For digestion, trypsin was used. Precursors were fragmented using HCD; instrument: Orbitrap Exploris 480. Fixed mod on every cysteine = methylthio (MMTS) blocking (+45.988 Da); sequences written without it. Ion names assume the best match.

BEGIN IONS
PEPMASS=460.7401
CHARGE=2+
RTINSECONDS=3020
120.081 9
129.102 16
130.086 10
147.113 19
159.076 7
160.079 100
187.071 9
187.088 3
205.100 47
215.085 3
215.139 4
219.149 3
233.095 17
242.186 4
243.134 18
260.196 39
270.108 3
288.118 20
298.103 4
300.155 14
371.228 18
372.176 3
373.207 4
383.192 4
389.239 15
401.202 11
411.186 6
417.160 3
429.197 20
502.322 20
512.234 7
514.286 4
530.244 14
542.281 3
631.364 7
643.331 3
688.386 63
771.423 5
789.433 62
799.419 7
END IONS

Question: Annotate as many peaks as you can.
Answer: y1 at 147.113, y2 at 260.196, y3 at 389.239, y4 at 502.322, y5 at 631.364, y6 at 688.386, y7 at 789.433, b2 at 233.095, y1-H2O at 129.102, y1-NH3 at 130.086, y2-H2O at 242.186, y3-H2O at 371.228, y7-H2O at 771.423, b2-H2O at 215.085, a2 at 205.100, internal TG at 159.076, internal GE at 187.071, internal EI-CO at 215.139, internal EI at 243.134, internal TGE-H2O at 270.108, internal TGE at 288.118, internal GEI at 300.155, internal EIE at 372.176, internal TGEI at 401.202, internal GEIE at 429.197

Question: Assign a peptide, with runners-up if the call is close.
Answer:
#1 MTGEIELK (0.99)

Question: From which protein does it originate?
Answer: Uncharacterized protein (Mp_3g11830, A0AAF6AZU5), residues 1061 to 1068; number of other genes with the same peptide: 1.

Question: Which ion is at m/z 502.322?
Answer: The ion y4 accounts for m/z 502.322: the last 4 residues (IELK), charge 1+.

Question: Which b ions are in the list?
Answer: b2.